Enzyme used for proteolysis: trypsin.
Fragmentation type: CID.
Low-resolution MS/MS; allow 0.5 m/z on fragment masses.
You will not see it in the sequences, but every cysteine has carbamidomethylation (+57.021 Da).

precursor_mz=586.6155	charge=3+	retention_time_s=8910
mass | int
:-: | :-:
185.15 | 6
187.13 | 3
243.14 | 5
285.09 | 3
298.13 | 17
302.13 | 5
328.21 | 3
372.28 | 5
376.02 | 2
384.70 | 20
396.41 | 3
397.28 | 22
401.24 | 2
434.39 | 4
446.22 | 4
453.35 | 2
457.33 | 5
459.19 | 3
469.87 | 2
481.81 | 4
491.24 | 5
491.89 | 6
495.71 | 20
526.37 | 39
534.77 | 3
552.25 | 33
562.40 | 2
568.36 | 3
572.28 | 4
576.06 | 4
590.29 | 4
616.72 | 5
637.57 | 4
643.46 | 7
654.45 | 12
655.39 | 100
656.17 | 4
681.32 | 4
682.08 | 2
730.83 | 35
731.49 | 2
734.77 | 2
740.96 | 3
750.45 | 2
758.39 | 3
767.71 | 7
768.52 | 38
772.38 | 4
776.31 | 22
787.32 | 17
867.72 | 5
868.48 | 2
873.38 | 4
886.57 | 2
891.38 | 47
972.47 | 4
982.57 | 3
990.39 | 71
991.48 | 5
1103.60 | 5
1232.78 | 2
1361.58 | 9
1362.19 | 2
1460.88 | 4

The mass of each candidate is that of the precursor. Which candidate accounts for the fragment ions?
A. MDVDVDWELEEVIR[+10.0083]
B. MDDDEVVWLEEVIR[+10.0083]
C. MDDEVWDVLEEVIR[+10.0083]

C; MDDEVWDVLEEVIR[+10.0083]. b and y ions matched: 13 for A, 13 for B and 21 for C.

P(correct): 99%
Identified fragments: y1 = 185.15, y2 = 298.13, y3 = 397.28, y4 = 526.37, y5 = 655.39, y5^2 = 328.21, y6 = 768.52, y6^2 = 384.70, y7^2 = 434.39, y8 = 982.57, y8^2 = 491.89, b4 = 491.24, b5 = 590.29, b6 = 776.31, b7 = 891.38, b7^2 = 446.22, b8 = 990.39, b8^2 = 495.71, b9 = 1103.60, b9^2 = 552.25, b10^2 = 616.72, b11 = 1361.58, b11^2 = 681.32, b12^2 = 730.83, b13^2 = 787.32, y6-H2O = 750.45, b5-H2O = 572.28, b6-H2O = 758.39, b7-H2O = 873.38, b8-H2O = 972.47, b8 M+1 = 991.48